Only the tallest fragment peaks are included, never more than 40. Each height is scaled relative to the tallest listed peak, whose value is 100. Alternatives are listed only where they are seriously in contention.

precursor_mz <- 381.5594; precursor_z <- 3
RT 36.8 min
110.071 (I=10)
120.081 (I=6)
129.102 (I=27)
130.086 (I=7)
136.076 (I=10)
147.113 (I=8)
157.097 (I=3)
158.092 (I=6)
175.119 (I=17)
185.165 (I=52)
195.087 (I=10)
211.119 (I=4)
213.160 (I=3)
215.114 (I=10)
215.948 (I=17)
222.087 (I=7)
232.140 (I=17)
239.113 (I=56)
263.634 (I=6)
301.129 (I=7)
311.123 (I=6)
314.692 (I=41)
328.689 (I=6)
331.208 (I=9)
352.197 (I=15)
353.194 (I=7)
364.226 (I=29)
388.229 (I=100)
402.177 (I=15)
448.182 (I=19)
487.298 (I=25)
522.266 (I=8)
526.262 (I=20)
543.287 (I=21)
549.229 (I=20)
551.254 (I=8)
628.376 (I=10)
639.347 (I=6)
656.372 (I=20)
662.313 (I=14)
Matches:
1) KREELVGVGR: near certain
Modified residues: none; Chemical formula: C48H87N17O15; Precursor error: -0.3 ppm; Measured neutral mass: 1141.656 Da; Order not fixed by the main ion series: K1-E4
Ions assigned: 158.092: y1-NH3 | 175.119: y1 | 215.114: y2-NH3 | 232.140: y2 | 263.634: b4-NH3 2+ | 328.689: b5 2+ | 331.208: y3 | 388.229: y4 | 487.298: y5 | 526.262: b4-NH3 | 543.287: b4 | 628.376: a5 | 639.347: b5-NH3 | 656.372: b5

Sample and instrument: The sample was prepared from Nautilia sp. PV-1. Conditions of this sample: strain: PV-1; material: cells; genome: NZ_CP026530. The enzyme used for digestion was trypsin. Spectra were acquired on Q Exactive HF.